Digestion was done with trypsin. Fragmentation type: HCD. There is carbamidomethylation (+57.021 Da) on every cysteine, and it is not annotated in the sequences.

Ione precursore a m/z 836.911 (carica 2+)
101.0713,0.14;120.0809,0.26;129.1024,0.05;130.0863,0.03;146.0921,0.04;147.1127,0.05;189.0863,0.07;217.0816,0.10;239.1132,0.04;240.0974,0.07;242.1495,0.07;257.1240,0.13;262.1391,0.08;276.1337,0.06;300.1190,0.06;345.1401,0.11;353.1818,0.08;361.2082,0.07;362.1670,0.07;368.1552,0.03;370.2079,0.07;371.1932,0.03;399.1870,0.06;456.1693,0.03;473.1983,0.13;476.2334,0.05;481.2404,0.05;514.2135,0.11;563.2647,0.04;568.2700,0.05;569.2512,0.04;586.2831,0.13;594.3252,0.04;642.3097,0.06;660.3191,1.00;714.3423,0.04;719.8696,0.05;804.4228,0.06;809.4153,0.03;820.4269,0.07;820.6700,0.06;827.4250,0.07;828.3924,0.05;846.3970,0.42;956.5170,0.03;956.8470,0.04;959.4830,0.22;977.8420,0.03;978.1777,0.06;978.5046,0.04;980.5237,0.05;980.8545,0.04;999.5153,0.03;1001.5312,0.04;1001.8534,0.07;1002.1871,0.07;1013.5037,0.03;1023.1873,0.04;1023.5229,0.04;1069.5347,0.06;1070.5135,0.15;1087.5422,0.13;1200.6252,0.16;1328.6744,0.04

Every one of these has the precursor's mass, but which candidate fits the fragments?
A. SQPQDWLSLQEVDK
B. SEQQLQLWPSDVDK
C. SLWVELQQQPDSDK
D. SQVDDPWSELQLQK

Final answer: B, SEQQLQLWPSDVDK.

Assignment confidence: 99%
Matched peaks: 101.0713 -> Imm-Q, 129.1024 -> y_1-H2O, 130.0863 -> y_1-NH3, 147.1127 -> y_1, 189.0863 -> a_2, 217.0816 -> b_2, 242.1495 -> internal QL, 257.1240 -> internal QQ, 262.1391 -> y_2, 300.1190 -> internal PSD, 345.1401 -> b_3, 361.2082 -> y_3, 370.2079 -> internal QQL, 399.1870 -> internal PSDV, 456.1693 -> b_4-NH3, 473.1983 -> b_4, 476.2334 -> y_4, 514.2135 -> internal PSDVD, 563.2647 -> y_5, 568.2700 -> b_5-H2O, 569.2512 -> b_5-NH3, 586.2831 -> b_5, 642.3097 -> y_6-H2O, 660.3191 -> y_6, 714.3423 -> b_6, 719.8696 -> y_12-H2O++, 809.4153 -> b_7-H2O, 827.4250 -> b_7, 828.3924 -> precursor-NH3++, 846.3970 -> y_7, 959.4830 -> y_8, 1013.5037 -> b_8, 1069.5347 -> y_9-H2O, 1070.5135 -> y_9-NH3, 1087.5422 -> y_9, 1200.6252 -> y_10, 1328.6744 -> y_11